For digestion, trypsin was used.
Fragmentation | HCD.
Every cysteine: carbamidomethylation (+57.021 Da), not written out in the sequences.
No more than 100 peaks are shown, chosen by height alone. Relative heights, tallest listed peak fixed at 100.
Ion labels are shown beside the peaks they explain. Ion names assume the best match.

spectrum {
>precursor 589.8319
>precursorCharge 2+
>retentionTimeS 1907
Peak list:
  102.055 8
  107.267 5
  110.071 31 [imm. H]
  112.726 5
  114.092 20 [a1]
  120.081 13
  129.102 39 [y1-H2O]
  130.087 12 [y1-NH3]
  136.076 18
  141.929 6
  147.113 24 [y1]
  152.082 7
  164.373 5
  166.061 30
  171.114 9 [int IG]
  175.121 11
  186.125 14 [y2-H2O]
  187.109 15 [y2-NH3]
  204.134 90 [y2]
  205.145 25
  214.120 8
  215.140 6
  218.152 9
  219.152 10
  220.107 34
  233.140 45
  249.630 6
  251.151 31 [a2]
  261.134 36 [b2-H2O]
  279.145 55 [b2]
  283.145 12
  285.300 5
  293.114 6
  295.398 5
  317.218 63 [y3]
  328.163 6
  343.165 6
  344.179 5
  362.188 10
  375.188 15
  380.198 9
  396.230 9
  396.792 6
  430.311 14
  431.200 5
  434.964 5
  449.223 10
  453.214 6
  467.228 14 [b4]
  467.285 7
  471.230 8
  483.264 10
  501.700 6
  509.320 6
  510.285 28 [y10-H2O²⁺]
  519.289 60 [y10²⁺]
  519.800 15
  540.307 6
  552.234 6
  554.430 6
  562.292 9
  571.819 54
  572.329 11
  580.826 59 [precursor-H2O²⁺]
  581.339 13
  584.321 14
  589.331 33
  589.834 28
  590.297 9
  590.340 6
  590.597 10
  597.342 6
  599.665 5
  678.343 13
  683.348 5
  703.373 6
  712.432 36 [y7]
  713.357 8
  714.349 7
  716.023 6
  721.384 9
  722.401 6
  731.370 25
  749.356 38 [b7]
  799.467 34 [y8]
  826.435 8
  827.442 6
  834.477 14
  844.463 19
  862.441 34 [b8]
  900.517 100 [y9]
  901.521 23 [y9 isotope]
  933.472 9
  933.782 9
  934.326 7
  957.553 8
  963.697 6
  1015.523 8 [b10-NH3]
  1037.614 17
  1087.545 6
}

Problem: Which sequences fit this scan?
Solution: [+42.0106]-VHTSPNAIIGK
Certainty: confident, 99%

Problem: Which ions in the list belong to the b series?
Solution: b2, b4, b7 and b8.

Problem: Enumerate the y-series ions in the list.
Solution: y1, y2, y3, y7, y8, y9 and y10.

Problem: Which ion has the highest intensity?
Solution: m/z 900.517 is labelled y9, which refers to the last 9 residues (TSPNAIIGK), charge 1+.

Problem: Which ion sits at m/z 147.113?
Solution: The ion y1 gives the peak at m/z 147.113; it corresponds to the last residue (K), charge 1+.